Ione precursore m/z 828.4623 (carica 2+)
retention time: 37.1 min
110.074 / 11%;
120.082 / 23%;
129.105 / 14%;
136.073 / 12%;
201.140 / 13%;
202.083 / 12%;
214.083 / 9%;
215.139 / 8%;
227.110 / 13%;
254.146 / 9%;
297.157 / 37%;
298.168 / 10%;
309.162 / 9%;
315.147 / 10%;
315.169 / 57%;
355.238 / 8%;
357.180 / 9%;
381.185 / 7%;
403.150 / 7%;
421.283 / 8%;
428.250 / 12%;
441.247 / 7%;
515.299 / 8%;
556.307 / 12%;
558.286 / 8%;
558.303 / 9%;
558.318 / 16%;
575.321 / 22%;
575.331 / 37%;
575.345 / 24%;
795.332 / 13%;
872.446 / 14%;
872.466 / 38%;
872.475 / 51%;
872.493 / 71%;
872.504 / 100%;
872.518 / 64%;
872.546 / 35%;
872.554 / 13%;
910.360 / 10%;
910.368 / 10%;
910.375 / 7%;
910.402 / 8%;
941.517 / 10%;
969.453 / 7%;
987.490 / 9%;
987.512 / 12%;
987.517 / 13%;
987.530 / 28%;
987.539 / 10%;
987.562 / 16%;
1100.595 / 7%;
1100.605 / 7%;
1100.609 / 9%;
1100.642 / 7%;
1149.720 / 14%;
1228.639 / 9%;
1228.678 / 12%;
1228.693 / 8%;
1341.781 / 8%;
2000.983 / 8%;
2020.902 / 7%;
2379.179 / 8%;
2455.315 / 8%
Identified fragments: 575.331 -> y5, 872.504 -> y8 +PSI, 987.530 -> y9 +D, 1100.609 -> y10 +L, 1228.678 -> y11 +Q, 1341.781 -> y12 +L, 202.083 -> b2 +NS, 315.169 -> b3 +I, 428.250 -> b4 +L, 556.307 -> b5 +Q, 558.303 -> y5-NH3, 297.157 -> b3-H2O, 254.146 -> int(PGV), 355.238 -> int(ILQ), 357.180 -> int(QLD), 120.082 -> immonium F
Shortlist:
1. NSILQLDPSIPGVFR (confidence 99%)
PTMs: none | Precursor neutral mass: 1654.910 Da | Order not shown by the fragments: N1-S2, P8-I10, P11-R15

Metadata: Sample from Homo sapiens. HLA-DQ-bound peptides were purified with an HLA-DQ-specific antibody from 16 HLA-homozygous B lymphoblastoid cell lines covering 14 frequent HLA-DQ molecules. The data were used to train and evaluate a peptide presentation predictor and to test whether trans-only HLA-DQ alpha/beta variants contribute to the HLA-DQ immunopeptidome. Each cell line's eluate was fractionated by reversed-phase HPLC, and each fraction was run separately. Conditions of this sample: run type: fraction series; strain: IHW09090; material: HLA-homozygous B lymphoblastoid cells; medium: RPMI with 15% fetal bovine serum and sodium pyruvate; extract: HLA-DQ-bound peptides (SPVL3 antibody affinity eluate); fraction: RP-HPLC fraction 25. These peptides were analyzed without prior protease digestion. Data were collected on TripleTOF 5600.